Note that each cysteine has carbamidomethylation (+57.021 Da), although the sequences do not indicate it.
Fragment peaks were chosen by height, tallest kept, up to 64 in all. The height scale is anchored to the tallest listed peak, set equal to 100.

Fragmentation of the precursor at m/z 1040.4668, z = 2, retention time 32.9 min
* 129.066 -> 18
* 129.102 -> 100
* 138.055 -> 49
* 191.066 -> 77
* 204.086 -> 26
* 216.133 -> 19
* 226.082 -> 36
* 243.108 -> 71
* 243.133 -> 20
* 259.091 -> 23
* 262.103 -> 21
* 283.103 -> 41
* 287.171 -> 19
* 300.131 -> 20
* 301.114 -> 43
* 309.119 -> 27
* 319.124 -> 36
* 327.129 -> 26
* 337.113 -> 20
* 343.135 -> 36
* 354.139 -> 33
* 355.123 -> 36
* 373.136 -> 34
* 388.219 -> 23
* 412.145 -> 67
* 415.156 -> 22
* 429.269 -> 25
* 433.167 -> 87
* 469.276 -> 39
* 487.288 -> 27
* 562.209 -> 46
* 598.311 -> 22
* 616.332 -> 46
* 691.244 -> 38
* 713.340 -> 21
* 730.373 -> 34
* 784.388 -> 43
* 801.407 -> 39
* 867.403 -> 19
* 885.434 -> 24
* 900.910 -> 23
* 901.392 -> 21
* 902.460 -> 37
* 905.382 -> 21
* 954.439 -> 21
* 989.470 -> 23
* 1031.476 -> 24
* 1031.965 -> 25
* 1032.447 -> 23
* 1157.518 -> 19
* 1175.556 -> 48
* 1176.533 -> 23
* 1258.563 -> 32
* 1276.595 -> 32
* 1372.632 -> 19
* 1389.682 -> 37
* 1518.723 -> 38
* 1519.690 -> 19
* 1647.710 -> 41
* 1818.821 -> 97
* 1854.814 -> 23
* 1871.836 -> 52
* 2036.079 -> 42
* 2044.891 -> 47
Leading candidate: ASKTVENATSGETLEENGAGD
Assignment confidence: 0.99
Error: -2.4 ppm
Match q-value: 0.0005
Protein's organism: Mus musculus
Observed mass: 2078.919 Da
Fragment annotation: 191.066 -> y2, 262.103 -> y3, 319.124 -> y4, 433.167 -> y5, 562.209 -> y6, 691.244 -> y7, 905.382 -> y9, 287.171 -> b3, 388.219 -> b4, 487.288 -> b5, 616.332 -> b6, 730.373 -> b7, 801.407 -> b8, 902.460 -> b9, 1175.556 -> b12, 1276.595 -> b13, 1389.682 -> b14, 1518.723 -> b15, 1818.821 -> b18, 301.114 -> y4-H2O, 415.156 -> y5-H2O, 469.276 -> b5-H2O, 713.340 -> b7-NH3, 784.388 -> b8-NH3, 885.434 -> b9-NH3, 900.910 -> b18-H2O++, 129.066 -> int(GA), 216.133 -> int(SK), 243.108 -> int(NGA), 243.133 -> int(LE), 259.091 -> int(EE), 300.131 -> int(NGAG), 355.123 -> int(EEN-H2O), 373.136 -> int(EEN)

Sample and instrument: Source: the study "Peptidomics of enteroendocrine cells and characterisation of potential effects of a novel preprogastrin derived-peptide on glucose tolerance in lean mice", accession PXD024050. The sample analysed here came from Mus musculus. The peptides went into the measurement without being digested by a protease. The spectra were recorded on Q Exactive.